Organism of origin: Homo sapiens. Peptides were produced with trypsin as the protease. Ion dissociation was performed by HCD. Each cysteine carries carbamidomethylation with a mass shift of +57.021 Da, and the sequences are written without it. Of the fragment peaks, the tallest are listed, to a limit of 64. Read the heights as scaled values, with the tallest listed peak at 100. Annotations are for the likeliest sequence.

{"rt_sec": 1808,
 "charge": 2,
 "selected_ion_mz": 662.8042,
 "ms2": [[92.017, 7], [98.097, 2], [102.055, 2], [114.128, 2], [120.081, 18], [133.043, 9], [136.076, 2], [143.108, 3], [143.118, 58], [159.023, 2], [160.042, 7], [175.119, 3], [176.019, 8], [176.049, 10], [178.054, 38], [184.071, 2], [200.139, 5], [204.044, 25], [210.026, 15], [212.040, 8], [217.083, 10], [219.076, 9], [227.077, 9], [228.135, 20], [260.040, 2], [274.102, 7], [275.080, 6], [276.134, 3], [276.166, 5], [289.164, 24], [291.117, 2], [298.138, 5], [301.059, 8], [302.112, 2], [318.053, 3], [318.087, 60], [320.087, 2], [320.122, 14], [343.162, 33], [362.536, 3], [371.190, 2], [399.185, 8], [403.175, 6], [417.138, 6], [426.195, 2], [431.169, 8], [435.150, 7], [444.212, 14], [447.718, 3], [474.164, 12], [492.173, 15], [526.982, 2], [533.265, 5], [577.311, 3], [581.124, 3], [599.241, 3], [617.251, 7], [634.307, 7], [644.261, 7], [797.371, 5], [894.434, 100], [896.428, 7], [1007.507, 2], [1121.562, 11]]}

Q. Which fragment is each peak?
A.
102.06 → imm(E)
133.04 → imm(C(cam))
136.08 → imm(Y)
175.12 → y1
176.05 → a1
204.04 → b1
276.17 → y2
301.06 → b2-NH3
318.09 → b2
403.18 → a3
431.17 → b3
447.72 → y8(2+)
533.27 → y5
634.31 → y6
797.37 → y7
894.43 → y8
1007.51 → y9
1121.56 → y10

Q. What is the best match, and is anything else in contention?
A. [Carbamyl]-CNLPYTGAETR
Certainty: fairly high

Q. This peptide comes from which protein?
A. Lysyl oxidase homolog 3 (LOXL3, P58215), residues 406 to 416.

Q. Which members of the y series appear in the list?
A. y1, y2, y5, y6, y7, y8, y9 and y10.